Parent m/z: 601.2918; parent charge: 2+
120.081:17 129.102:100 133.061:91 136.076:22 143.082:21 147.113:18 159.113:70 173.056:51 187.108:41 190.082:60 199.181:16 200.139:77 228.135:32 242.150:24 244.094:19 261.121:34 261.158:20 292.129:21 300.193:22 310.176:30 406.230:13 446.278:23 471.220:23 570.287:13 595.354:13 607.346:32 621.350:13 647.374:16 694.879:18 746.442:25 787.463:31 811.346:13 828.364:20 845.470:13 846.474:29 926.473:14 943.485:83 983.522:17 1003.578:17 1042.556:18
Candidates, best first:
* NLNEVEEIAGN (prob. 99%)
PTMs: none
Chemical formula: C49H80N14O21
Backbone bonds with an ion: 6 of 10
Protein match: Succinate--CoA ligase [ADP-forming] subunit beta (sucC, F0RFX9)
Explained peaks:
120.081 17 unassigned
129.102 100 unassigned
133.061 91 y1
136.076 22 unassigned
143.082 21 unassigned
147.113 18 unassigned
159.113 70 unassigned
173.056 51 y2-17
187.108 41 unassigned
190.082 60 y2
199.181 16 unassigned
200.139 77 a2
228.135 32 b2
242.150 24 IAG internal
244.094 19 y3-17
261.121 34 y3
261.158 20 unassigned
292.129 21 unassigned
300.193 22 unassigned
310.176 30 unassigned
406.230 13 unassigned
446.278 23 unassigned
471.220 23 b4
570.287 13 b5
595.354 13 unassigned
607.346 32 unassigned
621.350 13 unassigned
647.374 16 unassigned
694.879 18 unassigned
746.442 25 unassigned
787.463 31 unassigned
811.346 13 b7-17
828.364 20 unassigned
845.470 13 unassigned
846.474 29 unassigned
926.473 14 unassigned
943.485 83 unassigned
983.522 17 unassigned
1003.578 17 unassigned
1042.556 18 unassigned

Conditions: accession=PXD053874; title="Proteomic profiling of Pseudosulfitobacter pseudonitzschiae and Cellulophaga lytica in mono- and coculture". Organisms in this study: Cellulophaga lytica and Pseudosulfitobacter pseudonitzschiae. Recorded for this sample: material: cells from agar colonies; medium: RMAR agar (1.2% agar). Proteins were proteolysed with trypsin. The fragmentation method was HCD, and the measurements were made on Orbitrap Exploris 480.